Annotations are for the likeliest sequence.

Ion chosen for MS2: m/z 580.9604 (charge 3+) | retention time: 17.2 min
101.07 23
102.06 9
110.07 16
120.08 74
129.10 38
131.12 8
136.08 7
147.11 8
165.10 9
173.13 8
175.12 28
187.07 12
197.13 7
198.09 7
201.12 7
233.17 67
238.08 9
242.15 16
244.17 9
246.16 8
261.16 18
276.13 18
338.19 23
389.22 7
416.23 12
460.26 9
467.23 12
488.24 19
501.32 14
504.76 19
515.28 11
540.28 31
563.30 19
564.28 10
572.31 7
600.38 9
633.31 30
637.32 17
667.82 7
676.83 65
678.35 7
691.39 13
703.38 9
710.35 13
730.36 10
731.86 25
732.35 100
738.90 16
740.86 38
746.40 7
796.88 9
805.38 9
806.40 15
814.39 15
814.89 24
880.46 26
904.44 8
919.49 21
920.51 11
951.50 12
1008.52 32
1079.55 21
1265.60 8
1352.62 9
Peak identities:
y1 +R	175.12
y2 +Y	338.19
y3 +E	467.23
y5 +KD	710.35
y7 +GL	880.46
y8 +A	951.50
y9 +G	1008.52
y9++	504.76
y10 +A	1079.55
y10++	540.28
y12 +GE	1265.60
y12++	633.31
y13 +S	1352.62
y13++	676.83
y14++ +Q	740.86
y15++ +F	814.39
b2 +IF	261.16
b3 +Q	389.22
y6-NH3	806.40
y13-H2O++	667.82
y14-H2O++	731.86
y14-NH3++	732.35
y15-H2O++	805.38
a2	233.17
internal GE	187.07
internal AGL	242.15
internal FQ	276.13
imm Q	101.07
imm E	102.06
imm F	120.08
imm Y	136.08
y15++ 13C	814.89
Assignment: IFQSGEAGAGLKDEYR - 99%
PTMs: none
Formula: C76H117N21O26
Precursor mass error: +6.6 ppm
Intensity explained: 69%
Bonds covered: 12 of 15
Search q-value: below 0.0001
Organism: Acididesulfobacillus acetoxydans
Precursor neutral mass: 1739.859 Da
Order taken from the database: G5-E6, G10-L11, K12-D13

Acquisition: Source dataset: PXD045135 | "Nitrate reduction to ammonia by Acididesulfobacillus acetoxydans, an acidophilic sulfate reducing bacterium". Species of origin: Acididesulfobacillus acetoxydans. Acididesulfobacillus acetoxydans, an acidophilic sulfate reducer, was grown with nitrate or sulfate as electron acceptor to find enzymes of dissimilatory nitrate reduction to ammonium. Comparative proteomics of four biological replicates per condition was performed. Protease for the digest: trypsin. Instrument: Orbitrap Exploris 480; fragmentation: HCD.